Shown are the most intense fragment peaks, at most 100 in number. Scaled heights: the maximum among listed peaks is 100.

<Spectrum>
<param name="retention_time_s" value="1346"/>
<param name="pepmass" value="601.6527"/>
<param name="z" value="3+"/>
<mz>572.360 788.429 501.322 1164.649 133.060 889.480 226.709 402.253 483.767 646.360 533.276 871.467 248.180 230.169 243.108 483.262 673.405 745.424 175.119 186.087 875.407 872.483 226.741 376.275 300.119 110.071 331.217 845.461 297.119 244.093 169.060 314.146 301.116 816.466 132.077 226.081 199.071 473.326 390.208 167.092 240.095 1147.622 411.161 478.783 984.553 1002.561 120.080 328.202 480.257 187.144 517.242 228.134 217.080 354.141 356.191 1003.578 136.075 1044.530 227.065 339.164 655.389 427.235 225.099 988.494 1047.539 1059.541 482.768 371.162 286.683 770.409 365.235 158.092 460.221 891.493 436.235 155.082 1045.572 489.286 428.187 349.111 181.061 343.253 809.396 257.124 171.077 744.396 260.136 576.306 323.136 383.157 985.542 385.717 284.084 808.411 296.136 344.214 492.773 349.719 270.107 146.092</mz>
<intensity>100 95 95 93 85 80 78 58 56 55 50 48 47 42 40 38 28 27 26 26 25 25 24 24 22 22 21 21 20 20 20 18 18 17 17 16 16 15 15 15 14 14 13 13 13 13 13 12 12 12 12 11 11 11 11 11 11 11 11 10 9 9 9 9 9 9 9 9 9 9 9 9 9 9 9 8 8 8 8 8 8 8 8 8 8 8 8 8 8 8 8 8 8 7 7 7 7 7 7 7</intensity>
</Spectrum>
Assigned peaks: 133.060 (y1+ +N); 331.217 (b1+ +[+229.1629]-T); 402.253 (b2+ +A); 501.322 (b3+ +V); 572.360 (b4+ +A); 673.405 (b5+ +T); 788.429 (b6+ +D); 889.480 (b7+ +T); 1002.561 (b8+ +I); 243.108 (y2-H2O+); 244.093 (y2-NH3+); 301.116 (y3-NH3+); 428.187 (y4-H2O+); 655.389 (b5-H2O+); 871.467 (b7-H2O+); 984.553 (b8-H2O+); 473.326 (a3+); 314.146 (int(QQG)); 356.191 (int(LNQ)); 371.162 (int(NQQ)); 230.169 (cleaved tag); 872.483 (b7-H2O+ isotope); 985.542 (b8-H2O+ isotope); 1003.578 (b8+ isotope)
Call: [+229.1629]-TAVATDTILNQQGQN
Confidence in the match: very strong
Mods: a TMT 6/10/11-plex tag on the N-terminus; Theoretical neutral mass: 1801.9373 Da; Mass error: -0.6 ppm; Explained intensity: 41%; Bonds covered: 9 of 14; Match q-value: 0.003; Protein: ATP synthase subunit alpha, chloroplastic (atpA, P56757); Location: 177-191; Peptide ends: one end was not made by the enzyme; Stretches of unproven order: L9-Q14

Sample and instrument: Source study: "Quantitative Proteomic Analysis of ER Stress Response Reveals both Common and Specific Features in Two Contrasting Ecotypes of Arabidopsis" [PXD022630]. Taxonomy: Arabidopsis thaliana. Sample details: material: whole seedlings. Cleaved with trypsin. The instrument in this experiment was Q Exactive; ions were fragmented by HCD.